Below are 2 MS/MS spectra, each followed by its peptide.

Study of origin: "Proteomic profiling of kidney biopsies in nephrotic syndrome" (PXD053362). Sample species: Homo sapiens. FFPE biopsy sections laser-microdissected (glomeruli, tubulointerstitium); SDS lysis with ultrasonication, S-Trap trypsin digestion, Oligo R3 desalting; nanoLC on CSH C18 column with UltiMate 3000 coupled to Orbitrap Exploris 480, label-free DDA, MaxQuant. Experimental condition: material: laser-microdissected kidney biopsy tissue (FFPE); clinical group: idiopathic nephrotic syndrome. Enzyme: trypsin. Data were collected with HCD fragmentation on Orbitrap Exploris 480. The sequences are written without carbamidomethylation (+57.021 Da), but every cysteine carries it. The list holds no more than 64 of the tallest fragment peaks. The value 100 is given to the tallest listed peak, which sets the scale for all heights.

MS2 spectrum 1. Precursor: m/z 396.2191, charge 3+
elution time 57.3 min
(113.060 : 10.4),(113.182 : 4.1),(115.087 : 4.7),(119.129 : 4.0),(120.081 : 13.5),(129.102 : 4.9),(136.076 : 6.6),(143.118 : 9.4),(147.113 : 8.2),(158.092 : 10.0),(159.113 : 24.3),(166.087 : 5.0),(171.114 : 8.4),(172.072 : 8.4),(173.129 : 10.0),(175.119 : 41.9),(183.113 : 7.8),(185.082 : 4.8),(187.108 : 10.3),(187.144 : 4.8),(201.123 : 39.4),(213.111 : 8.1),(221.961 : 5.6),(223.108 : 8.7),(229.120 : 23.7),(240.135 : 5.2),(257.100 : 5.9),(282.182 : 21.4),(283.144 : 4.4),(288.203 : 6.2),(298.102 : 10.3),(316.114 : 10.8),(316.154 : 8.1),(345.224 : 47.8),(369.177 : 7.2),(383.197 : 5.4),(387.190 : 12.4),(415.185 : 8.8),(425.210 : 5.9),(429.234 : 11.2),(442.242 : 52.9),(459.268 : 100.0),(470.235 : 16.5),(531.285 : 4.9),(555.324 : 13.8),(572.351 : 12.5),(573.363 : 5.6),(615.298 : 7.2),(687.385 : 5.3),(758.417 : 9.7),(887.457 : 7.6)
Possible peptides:
#1 LSVEADINGLR - 0.99
Marked peaks: 143.118 -> int. GL-CO | 158.092 -> y1-NH3+ | 159.113 -> int. SV-CO | 171.114 -> int. GL | 172.072 -> int. NG | 173.129 -> a2+ | 175.119 -> y1+ | 183.113 -> b2-H2O+ | 187.108 -> int. SV | 201.123 -> b2+ | 229.120 -> int. VE | 282.182 -> b3-H2O+ | 288.203 -> y2+ | 298.102 -> int. EAD-H2O | 316.114 -> int. EAD | 345.224 -> y3+ | 387.190 -> int. SVEA | 415.185 -> int. VEAD | 429.234 -> b4+ | 442.242 -> y4-NH3+ | 459.268 -> y4+ | 555.324 -> y5-NH3+ | 572.351 -> y5+ | 615.298 -> b6+ | 687.385 -> y6+ | 758.417 -> y7+ | 887.457 -> y8+

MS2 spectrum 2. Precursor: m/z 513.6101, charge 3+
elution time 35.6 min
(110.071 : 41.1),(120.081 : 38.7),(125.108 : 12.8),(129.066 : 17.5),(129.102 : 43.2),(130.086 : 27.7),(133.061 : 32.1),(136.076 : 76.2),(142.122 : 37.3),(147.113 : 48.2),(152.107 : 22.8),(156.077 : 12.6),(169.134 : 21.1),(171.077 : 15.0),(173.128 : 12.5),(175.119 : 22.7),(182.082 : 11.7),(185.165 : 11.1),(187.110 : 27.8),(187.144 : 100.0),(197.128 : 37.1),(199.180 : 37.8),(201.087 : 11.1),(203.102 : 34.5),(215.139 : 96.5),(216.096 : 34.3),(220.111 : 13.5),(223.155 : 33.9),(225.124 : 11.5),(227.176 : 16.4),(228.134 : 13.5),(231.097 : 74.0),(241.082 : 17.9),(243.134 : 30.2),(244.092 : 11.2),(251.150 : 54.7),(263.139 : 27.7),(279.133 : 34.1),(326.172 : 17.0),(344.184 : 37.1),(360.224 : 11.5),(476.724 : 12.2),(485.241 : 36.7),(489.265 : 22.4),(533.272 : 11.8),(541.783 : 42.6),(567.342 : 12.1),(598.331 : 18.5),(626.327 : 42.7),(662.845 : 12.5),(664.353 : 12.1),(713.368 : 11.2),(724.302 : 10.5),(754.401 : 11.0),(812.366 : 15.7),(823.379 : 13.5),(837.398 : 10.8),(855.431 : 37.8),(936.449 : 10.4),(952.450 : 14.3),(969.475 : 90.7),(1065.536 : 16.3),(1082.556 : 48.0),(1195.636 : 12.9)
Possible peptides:
#1 LTEIINTQHENVK - 0.99
Marked peaks: 110.071 -> H immonium | 129.102 -> y1-H2O+ | 130.086 -> y1-NH3+ | 147.113 -> y1+ | 187.144 -> a2+ | 197.128 -> b2-H2O+ | 199.180 -> int. II-CO | 203.102 -> int. TE-CO | 215.139 -> b2+ | 216.096 -> int. NT | 225.124 -> int. EI-H2O | 227.176 -> int. II | 228.134 -> int. IN | 231.097 -> int. TE | 243.134 -> int. EI | 244.092 -> int. EN | 326.172 -> b3-H2O+ | 344.184 -> b3+ | 360.224 -> y3+ | 476.724 -> y8-NH3++ | 485.241 -> y8++ | 489.265 -> y4+ | 533.272 -> y9-NH3++ | 541.783 -> y9++ | 598.331 -> y10++ | 626.327 -> y5+ | 662.845 -> y11++ | 713.368 -> y12++ | 855.431 -> y7+ | 952.450 -> y8-NH3+ | 969.475 -> y8+ | 1065.536 -> y9-NH3+ | 1082.556 -> y9+ | 1195.636 -> y10+